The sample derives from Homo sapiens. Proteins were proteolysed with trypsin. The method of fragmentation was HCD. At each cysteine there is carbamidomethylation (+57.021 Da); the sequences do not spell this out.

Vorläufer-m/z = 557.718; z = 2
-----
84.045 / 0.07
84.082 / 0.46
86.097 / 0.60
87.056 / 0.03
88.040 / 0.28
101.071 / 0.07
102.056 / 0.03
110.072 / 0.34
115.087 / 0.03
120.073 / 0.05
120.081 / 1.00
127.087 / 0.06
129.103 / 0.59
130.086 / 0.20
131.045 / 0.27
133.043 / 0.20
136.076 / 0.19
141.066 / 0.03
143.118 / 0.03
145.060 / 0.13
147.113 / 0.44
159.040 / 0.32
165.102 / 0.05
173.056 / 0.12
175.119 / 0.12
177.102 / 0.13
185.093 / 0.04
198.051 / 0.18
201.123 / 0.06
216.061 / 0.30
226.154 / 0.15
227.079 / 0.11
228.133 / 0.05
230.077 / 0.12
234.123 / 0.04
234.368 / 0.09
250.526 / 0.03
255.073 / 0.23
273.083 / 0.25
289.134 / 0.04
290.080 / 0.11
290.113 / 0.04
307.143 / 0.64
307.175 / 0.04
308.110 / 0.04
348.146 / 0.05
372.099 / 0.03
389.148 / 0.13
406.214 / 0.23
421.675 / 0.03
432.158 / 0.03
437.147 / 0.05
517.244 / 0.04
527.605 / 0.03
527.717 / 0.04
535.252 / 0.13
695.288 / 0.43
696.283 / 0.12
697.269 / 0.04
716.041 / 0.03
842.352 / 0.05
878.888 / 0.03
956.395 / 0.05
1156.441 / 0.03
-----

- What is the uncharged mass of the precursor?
  (m/z − 1.00728) × 2 = 1113.421 Da.

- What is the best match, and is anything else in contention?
  * (carb)-DGGFCEVCK (99%)

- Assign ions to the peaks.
  147.113,y1+
307.143,y2+
406.214,y3+
535.252,y4+
695.288,y5+
348.146,y5++
842.352,y6+
421.675,y6++
956.395,y8+
159.040,b1+
216.061,b2+
273.083,b3+
129.103,y1-H2O+
130.086,y1-NH3+
289.134,y2-H2O+
290.113,y2-NH3+
517.244,y4-H2O+
198.051,b2-H2O+
255.073,b3-H2O+
131.045,a1+
290.080,int CE
389.148,int CEV
437.147,int FCE
84.045,immonium E-H2O
84.082,immonium K-NH3
88.040,immonium D
102.056,immonium E
120.081,immonium F
133.043,immonium C(cam)